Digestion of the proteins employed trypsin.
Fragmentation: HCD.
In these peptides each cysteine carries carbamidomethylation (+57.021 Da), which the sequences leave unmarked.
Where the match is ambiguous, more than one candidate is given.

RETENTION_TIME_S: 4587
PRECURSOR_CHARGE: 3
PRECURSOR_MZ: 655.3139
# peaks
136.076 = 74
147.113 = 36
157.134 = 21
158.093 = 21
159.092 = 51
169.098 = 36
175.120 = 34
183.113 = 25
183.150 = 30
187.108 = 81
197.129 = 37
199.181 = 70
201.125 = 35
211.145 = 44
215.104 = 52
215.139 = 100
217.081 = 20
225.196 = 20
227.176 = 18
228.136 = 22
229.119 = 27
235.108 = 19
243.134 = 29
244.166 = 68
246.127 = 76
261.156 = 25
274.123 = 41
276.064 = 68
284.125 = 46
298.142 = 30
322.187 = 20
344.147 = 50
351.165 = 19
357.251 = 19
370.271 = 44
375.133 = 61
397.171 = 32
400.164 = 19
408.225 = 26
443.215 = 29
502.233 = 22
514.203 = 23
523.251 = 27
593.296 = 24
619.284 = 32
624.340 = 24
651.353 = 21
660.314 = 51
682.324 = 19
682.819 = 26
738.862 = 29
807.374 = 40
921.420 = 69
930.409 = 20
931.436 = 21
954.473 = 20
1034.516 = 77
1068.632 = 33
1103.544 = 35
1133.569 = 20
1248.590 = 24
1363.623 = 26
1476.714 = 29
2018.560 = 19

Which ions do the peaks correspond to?
- 147.113: y1
- 187.108: a2
- 215.104: b2
- 261.156: y2
- 344.147: internal LDD
- 375.133: b3
- 400.164: internal FHD
- 408.225: y3
- 443.215: internal LDDV
- 502.233: internal DCLL
- 514.203: internal NFHD
- 523.251: y4
- 660.314: y5
- 682.324: y11++
- 738.862: y12++
- 807.374: y6
- 921.420: y7
- 930.409: b8
- 1034.516: y8
- 1133.569: y9
- 1248.590: y10
- 1363.623: y11
- 1476.714: y12

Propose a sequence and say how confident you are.
#1 VDCLLDDVLNFHDFNK [secure, 99%]

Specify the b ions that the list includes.
b2, b3 and b8.

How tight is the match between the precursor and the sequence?
That is an error of +2.7 ppm, since the calculated m/z is 655.3121.

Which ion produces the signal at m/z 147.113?
Peak at m/z 147.113, assigned y1: the last residue (K), charge 1+.